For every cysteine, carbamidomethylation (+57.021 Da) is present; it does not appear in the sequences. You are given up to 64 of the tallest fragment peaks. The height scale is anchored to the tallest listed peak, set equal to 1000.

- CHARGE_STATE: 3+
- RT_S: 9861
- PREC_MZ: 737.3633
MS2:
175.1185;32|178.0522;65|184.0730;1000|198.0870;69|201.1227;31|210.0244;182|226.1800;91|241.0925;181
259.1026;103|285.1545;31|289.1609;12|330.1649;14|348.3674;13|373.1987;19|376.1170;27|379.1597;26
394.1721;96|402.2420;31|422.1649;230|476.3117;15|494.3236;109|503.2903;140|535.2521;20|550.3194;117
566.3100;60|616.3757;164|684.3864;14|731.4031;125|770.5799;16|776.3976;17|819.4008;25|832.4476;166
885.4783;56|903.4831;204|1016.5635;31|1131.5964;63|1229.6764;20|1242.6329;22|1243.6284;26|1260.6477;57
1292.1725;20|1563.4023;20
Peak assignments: 175.1185 -> y1 +R | 289.1609 -> y2 +N | 402.2420 -> y3 +L | 503.2903 -> y4 +T | 616.3757 -> y5 +I | 731.4031 -> y6 +D | 832.4476 -> y7 +T | 903.4831 -> y8 +A | 1016.5635 -> y9 +I | 1131.5964 -> y10 +D | 566.3100 -> y10(2+) | 1260.6477 -> y11 +E | 259.1026 -> b2 +[+43.0058]-TN | 422.1649 -> b3 +Y | 535.2521 -> b4 +I | 819.4008 -> b7 +VNA | 885.4783 -> y8-H2O | 1242.6329 -> y11-H2O | 1243.6284 -> y11-NH3 | 241.0925 -> b2-H2O | 394.1721 -> a3 | 285.1545 -> int(VNA) | 330.1649 -> int(TDI) | 376.1170 -> int(MED)
Sequence: [+43.0058]-TNYIVNAMEDIATDITLNR
Confidence: fairly high, 90%
Next best: -
Elemental formula: C93H152N26O34S | Mass error: -0.2 ppm | Explained intensity: 51% | Cleavages seen: 15 of 18 | Residues the ladder does not order: T1-N2, V5-A7

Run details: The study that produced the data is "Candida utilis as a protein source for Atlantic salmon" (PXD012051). Organism(s): Salmo salar. Experimental condition: material: blood plasma. Enzyme used for proteolysis: trypsin. The instrument was Q Exactive.